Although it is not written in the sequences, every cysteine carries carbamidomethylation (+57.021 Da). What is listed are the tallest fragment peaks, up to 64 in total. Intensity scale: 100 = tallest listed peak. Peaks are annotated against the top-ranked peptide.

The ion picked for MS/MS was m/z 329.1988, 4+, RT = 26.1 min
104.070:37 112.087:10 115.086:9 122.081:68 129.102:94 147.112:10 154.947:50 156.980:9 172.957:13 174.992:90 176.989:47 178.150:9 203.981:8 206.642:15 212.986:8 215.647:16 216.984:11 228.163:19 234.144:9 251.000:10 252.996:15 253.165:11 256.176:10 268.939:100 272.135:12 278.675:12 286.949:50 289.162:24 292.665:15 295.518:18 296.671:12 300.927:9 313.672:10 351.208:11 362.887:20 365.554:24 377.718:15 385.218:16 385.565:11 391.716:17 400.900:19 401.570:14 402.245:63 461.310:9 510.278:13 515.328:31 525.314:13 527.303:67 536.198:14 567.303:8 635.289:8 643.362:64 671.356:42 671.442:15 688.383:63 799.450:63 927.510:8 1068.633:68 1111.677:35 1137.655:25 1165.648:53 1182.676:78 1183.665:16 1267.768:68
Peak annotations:
402.245: y3
515.328: y4
256.176: b2
206.642: b3^2
527.303: b4
292.665: b5^2
671.356: b6
799.450: b7
1068.633: b9
1182.676: b10
385.218: y3-NH3
510.278: b4-NH3
567.303: b5-NH3
391.716: b7-NH3^2
1165.648: b10-NH3
643.362: a6
112.087: Imm-R-NH3
Putative peptide: RVRDGSKIRNL
Conf.: 99%
Modified residues: none
Molecular formula: C54H100N22O16
Calculated mass: 1312.7688 Da
Share of listed intensity explained: 35%
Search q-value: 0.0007
From protein: Ribonuclease P protein subunit p25-like protein (RPP25L, Q8N5L8)
Measured neutral mass: 1312.766 Da
Residues the ladder does not order: R1-V2

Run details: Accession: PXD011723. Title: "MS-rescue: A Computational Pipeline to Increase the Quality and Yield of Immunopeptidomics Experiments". Taxon: Homo sapiens. No protease digestion was performed before the peptides were measured. MS instrument: Orbitrap Fusion Lumos.